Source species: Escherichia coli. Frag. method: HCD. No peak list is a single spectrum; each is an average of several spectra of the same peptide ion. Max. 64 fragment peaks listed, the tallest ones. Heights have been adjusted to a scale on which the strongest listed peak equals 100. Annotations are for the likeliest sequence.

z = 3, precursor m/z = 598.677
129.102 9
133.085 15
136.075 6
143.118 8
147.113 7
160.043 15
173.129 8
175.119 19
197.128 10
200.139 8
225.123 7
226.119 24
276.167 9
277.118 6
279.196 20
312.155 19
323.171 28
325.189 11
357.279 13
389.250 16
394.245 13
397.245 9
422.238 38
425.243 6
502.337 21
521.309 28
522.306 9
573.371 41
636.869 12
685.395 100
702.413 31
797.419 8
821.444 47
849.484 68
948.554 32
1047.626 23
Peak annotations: 175.119 = y(1), 197.128 = a(2), 225.123 = b(2), 226.119 = int PQ, 276.167 = y(2), 277.118 = int FE, 312.155 = b(3), 323.171 = int PPQ, 325.189 = int PQV, 389.250 = y(3), 397.245 = a(4), 422.238 = int PPQV, 425.243 = b(4), 502.337 = y(4), 521.309 = int PPQVV, 522.306 = int PPQVV iso1, 573.371 = y(5), 636.869 = y(11)++, 685.395 = y(12)++, 702.413 = y(6), 849.484 = y(7), 948.554 = y(8), 1047.626 = y(9)
Match: Q[Gln->pyro-Glu]LSLPPQVVFEAILTR (prob. 0.99)
Backbone bonds with an ion: 13 of 15 | Protein: Nitrogen regulatory protein (ptsN, P69829) | Taxon: Escherichia coli